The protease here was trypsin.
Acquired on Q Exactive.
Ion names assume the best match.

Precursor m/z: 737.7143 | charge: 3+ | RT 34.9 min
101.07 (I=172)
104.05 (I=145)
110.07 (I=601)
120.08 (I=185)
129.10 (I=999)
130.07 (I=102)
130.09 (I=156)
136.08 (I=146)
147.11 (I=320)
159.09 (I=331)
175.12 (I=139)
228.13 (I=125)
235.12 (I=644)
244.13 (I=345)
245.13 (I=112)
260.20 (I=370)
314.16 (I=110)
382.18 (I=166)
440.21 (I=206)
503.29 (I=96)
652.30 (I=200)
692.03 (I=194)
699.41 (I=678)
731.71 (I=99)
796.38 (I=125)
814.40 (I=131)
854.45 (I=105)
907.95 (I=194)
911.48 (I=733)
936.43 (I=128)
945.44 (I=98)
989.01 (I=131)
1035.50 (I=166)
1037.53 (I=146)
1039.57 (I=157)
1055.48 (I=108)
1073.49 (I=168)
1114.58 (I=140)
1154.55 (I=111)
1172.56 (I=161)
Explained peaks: imm. Q at 101.07, imm. M at 104.05, imm. H at 110.07, imm. F at 120.08, y1-H2O at 129.10, y1-NH3 at 130.09, y1 at 147.11, int. QV at 228.13, b2 at 235.12, int. PF at 245.13, y2 at 260.20, b3-H2O at 314.16, int. FFS at 382.18, int. DPVQ at 440.21, y4 at 503.29, int. PDPVQD at 652.30, y18^3 at 692.03, y6 at 699.41, parent-H2O^3 at 731.71, b7-H2O at 796.38, y8 at 911.48, b8 at 945.44, y17^2 at 989.01, y18^2 at 1037.53, y9 at 1039.57, b9-H2O at 1055.48, b9 at 1073.49, b10-H2O at 1154.55, b10 at 1172.56
Proposed sequence: HPPFFSTMQVKPDPVQDIK (very strong, 99%)
Mods: none; Elemental formula: C102H155N25O28S; Calculated mass: 2210.1194 Da; Mass error: +0.8 ppm; Intensity explained: 80%; Backbone bonds with an ion: 10 of 18; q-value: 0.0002; Order not fixed by the main ion series: P3-M8, P12-D13, P14-V15, Q16-D17